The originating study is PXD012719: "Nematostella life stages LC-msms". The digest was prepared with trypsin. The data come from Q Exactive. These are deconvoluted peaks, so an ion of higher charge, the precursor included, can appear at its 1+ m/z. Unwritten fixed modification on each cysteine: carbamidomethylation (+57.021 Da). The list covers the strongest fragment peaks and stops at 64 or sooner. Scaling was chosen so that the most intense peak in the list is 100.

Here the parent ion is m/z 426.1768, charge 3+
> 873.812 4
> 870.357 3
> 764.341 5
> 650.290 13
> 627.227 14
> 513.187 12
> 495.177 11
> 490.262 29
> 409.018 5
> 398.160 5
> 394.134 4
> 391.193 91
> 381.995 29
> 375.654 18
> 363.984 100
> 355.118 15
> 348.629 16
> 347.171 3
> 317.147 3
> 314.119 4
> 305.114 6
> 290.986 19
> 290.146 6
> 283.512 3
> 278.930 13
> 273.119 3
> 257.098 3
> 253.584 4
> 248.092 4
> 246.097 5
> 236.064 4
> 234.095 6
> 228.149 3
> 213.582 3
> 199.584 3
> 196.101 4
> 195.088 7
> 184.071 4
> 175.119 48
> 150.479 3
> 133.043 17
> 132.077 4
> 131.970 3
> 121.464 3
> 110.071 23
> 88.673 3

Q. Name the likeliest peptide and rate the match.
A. HGCASNCVTDR
Conf.: very high

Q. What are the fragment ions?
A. 110.07 Imm-H, 133.04 Imm-C(cam), 175.12 y1, 195.09 b2, 196.10 y3++, 213.58 b4++, 248.09 b5-H2O++, 257.10 b5++, 273.12 y2-NH3, 290.15 y2, 305.11 b6-H2O++, 314.12 b6++, 355.12 b3, 391.19 y3, 394.13 b7++, 490.26 y4, 495.18 b5-H2O, 513.19 b5, 627.23 b6, 650.29 y5, 764.34 y6

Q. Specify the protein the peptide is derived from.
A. Uncharacterized protein (NEMVEDRAFT_v1g208719, A7S971), residues 90 to 100.